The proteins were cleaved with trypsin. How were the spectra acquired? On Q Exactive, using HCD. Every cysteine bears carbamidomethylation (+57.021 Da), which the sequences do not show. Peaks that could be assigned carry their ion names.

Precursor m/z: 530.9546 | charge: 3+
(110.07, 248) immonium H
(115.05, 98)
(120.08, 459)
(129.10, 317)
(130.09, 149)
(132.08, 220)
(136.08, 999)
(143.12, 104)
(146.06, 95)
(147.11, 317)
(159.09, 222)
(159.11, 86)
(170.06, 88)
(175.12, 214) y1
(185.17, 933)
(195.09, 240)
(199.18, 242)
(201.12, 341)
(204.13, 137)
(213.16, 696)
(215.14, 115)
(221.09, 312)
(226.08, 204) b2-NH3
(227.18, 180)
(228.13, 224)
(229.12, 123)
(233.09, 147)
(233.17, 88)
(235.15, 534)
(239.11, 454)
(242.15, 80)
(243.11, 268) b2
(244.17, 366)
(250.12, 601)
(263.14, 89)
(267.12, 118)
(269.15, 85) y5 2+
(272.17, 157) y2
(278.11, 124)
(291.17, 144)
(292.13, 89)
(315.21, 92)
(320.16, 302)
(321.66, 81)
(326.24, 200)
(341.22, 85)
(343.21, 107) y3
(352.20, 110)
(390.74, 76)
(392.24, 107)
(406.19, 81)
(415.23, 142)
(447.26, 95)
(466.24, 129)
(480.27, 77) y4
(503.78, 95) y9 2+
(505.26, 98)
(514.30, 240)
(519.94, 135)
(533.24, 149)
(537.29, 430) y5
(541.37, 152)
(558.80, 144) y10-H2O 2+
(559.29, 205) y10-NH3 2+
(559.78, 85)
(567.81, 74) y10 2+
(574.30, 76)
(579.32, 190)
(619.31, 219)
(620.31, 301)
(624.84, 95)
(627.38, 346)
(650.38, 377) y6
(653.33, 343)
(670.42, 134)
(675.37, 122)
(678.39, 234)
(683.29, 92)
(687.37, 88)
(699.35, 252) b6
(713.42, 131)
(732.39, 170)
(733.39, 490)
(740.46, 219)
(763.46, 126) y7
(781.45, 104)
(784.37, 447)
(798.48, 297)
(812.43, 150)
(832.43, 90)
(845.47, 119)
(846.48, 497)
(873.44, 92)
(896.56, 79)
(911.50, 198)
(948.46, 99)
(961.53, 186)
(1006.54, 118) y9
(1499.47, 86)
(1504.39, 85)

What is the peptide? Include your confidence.
NQTLQNEILGHAPR
ID confidence: 99%

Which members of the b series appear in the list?
b2 and b6.

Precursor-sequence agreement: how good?
The expected m/z is 530.9497, making the error +9.1 ppm.